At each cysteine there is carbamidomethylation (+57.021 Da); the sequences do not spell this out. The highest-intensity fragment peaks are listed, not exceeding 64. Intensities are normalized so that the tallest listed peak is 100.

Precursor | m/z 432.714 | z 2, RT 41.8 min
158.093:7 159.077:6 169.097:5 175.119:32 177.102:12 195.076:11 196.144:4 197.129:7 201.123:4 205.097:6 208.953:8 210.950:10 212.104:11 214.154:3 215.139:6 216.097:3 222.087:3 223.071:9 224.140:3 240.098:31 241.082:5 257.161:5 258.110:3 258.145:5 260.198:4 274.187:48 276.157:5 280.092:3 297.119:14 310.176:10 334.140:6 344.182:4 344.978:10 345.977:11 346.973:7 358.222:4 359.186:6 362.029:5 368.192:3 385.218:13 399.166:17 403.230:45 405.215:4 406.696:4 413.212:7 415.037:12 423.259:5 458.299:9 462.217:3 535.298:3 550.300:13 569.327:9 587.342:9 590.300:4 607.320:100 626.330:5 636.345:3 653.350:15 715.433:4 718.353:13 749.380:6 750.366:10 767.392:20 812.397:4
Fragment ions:
158.093 y1-NH3
175.119 y1
177.102 internal-GF-CO
205.097 internal-GF
240.098 b2-H2O
241.082 b2-NH3
257.161 y2-NH3
258.110 b2
274.187 y2
297.119 b3-H2O
334.140 internal-GFE
359.186 y6-H2O²⁺
368.192 y6²⁺
385.218 y3-H2O
403.230 y3
550.300 y4
607.320 y5
718.353 y6-NH3
Peptide call: EQGFEVR, probability 99%
Mods: none
Chemical formula: C37H57N11O13
Calculated monoisotopic mass: 863.4137 Da
Explained intensity: 54%
Bond coverage: 6 of 6
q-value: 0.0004
Organism: Aquifex aeolicus
Measured neutral mass: 863.413 Da

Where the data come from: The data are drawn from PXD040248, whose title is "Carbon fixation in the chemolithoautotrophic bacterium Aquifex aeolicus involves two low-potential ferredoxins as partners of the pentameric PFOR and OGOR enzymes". The material is from Aquifex aeolicus. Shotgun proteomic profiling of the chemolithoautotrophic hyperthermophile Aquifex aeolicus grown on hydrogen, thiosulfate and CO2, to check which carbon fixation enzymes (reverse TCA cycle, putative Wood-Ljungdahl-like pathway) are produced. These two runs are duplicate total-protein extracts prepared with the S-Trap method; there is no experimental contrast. Digestion of the proteins employed trypsin. How were the spectra acquired? On Q Exactive, using HCD.